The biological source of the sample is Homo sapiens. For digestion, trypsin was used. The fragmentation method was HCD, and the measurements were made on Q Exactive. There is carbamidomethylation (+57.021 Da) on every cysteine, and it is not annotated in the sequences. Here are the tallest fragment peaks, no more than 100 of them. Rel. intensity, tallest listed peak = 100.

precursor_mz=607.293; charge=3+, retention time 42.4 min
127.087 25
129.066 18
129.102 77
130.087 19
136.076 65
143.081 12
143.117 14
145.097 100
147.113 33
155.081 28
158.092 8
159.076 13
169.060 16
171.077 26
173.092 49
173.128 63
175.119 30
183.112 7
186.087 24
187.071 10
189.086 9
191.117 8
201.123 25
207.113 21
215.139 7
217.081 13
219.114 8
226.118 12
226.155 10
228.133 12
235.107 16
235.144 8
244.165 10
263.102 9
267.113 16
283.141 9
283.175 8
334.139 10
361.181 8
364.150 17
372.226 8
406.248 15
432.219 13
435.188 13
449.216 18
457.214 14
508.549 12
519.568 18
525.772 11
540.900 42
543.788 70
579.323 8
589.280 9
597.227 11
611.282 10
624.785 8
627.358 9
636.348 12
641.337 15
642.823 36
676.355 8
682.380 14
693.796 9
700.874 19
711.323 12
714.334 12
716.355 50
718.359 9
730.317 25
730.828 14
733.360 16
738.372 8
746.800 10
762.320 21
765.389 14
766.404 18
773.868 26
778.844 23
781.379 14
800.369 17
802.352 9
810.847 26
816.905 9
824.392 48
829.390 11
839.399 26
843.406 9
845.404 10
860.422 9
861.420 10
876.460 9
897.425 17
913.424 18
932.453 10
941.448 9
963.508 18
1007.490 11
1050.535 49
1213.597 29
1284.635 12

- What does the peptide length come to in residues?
  16 amino acid residues.

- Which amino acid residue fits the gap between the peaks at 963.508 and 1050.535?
  Delta = 87.027; match: serine (S) (residue mass 87.032).

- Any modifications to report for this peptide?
  No, none.

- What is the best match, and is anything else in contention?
  TATDFAYSSTVRQNMK
How sure: 99%

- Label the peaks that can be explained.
  m/z 129.102: y1-H2O
m/z 130.087: y1-NH3
m/z 136.076: Imm-Y
m/z 145.097: a2
m/z 147.113: y1
m/z 155.081: b2-H2O
m/z 173.092: b2
m/z 334.139: int DFA
m/z 364.150: int TDF
m/z 435.188: int ATDF
m/z 525.772: y9++
m/z 642.823: y11++
m/z 676.355: y5
m/z 716.355: y12++
m/z 773.868: y13++
m/z 824.392: y14++
m/z 963.508: y8
m/z 1050.535: y9
m/z 1213.597: y10
m/z 1284.635: y11

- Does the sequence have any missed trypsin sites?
  Cleavage was missed after R12, for a total of 1.

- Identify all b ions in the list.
  b2.

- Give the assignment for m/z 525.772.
  m/z 525.772 is y9++: the last 9 residues (SSTVRQNMK), charge 2+.

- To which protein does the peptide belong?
  Complement component C8 beta chain (C8B, P07358), residues 475 to 490.